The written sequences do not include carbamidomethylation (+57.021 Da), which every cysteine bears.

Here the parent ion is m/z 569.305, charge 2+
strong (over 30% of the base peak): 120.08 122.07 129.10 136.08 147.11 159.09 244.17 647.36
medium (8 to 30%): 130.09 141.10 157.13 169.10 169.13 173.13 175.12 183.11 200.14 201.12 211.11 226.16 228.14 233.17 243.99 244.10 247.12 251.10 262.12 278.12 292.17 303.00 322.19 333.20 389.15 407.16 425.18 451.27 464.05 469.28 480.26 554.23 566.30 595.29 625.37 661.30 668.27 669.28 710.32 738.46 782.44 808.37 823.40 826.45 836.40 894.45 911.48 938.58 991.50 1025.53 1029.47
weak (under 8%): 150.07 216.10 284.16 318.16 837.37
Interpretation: INEYNFIPK - probable, 85%
Mods: none
Elemental formula: C54H80N12O15
Explained intensity: 38%
Backbone bonds with an ion: 3 of 8
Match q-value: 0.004
Protein match: Acyl-coenzyme A oxidase (A0A8R2R0K6)
Residues: 79-87
Protein's organism: Bombyx mori
Identified fragments:
  244.17 y2
  120.08 immonium F
  147.11 y1
  129.10 y1-18
  136.08 immonium Y
  130.09 y1-17
  228.14 b2
  991.50 b8
  226.16 y2-18
  894.45 b7
  407.16 internal-NEY
  211.11 b2-17
  425.18 internal-YNF
  200.14 a2
  554.23 internal-EYNF
  389.15 internal-NEY-18

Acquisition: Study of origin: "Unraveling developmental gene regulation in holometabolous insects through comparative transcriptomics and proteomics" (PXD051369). organism=Bombyx mori. The peptides come from proteins digested with trypsin. Instrument = Orbitrap Exploris 480; fragmentation = HCD.